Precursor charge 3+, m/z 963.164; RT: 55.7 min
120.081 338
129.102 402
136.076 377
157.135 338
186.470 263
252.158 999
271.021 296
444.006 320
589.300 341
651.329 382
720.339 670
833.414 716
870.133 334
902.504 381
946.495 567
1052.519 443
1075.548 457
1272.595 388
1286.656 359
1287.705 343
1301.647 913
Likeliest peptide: ESVGFLVAVKEALENPEELLMNNDVK
Confidence in the match: fairly confident
Other contenders: none
PTMs: none; Molecular formula: C127H207N31O43S; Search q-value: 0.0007; Protein match: Dihydrolipoyllysine-residue succinyltransferase component of 2-oxoglutarate dehydrogenase complex (Celly_1821, F0RC10); Residues: 376-401; Precursor neutral mass: 2886.470 Da; Order taken from the database: E1-V9, K10-N15, P16-E17, N22-K26
Matched peaks: 1301.647 -> y11, 833.414 -> y7, 720.339 -> y6, 946.495 -> y8, 1075.548 -> y9, 129.102 -> y1-H2O, 651.329 -> y11 2+, 902.504 -> b9, 589.300 -> y5, 120.081 -> imm F

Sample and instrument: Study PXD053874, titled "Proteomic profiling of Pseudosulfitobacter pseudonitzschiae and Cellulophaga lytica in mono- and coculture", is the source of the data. Species listed for the study: Cellulophaga lytica and Pseudosulfitobacter pseudonitzschiae. Cells harvested from RMAR agar plates, lysed in SDS/DTT buffer by sonication, digested using protein aggregation capture on microparticles; nano-LC (nLC1000) Orbitrap Exploris 480 data-dependent MS/MS, label-free quantification with MaxQuant. Sample conditions: material: cells from agar colonies; medium: RMAR agar (1.2% agar). Protease for the digest: trypsin. Tandem mass spectra were obtained on Orbitrap Exploris 480 by means of HCD fragmentation.